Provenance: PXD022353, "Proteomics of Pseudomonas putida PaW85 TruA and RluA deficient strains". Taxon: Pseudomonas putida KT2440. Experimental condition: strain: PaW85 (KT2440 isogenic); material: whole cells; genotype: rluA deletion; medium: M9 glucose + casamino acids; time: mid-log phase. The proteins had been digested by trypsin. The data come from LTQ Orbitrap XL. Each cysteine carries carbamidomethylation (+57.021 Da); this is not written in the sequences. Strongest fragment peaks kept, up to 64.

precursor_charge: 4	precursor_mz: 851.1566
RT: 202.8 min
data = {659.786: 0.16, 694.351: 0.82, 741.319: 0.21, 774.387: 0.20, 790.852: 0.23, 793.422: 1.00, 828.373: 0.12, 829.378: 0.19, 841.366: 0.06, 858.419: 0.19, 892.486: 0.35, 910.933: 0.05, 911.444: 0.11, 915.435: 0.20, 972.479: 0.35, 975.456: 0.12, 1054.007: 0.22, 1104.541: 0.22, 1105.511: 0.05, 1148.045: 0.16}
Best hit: CKSGDHYWVNAYVTPIFDNNQVVGFESVR
Probability: 90%
Calculated mass: 3400.5935 Da; Explained intensity: 56%; Bond coverage: 7 of 28; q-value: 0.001; Taxon: Pseudomonas putida; Residues whose order the peaks leave open: C1-A11, P15-Q21, G24-R29
What each peak is: 694.351: y6, 793.422: y7 +V, 892.486: y8 +V, 659.786: b11(2+), 741.319: b12(2+) +Y, 790.852: b13(2+) +V, 841.366: b14(2+) +T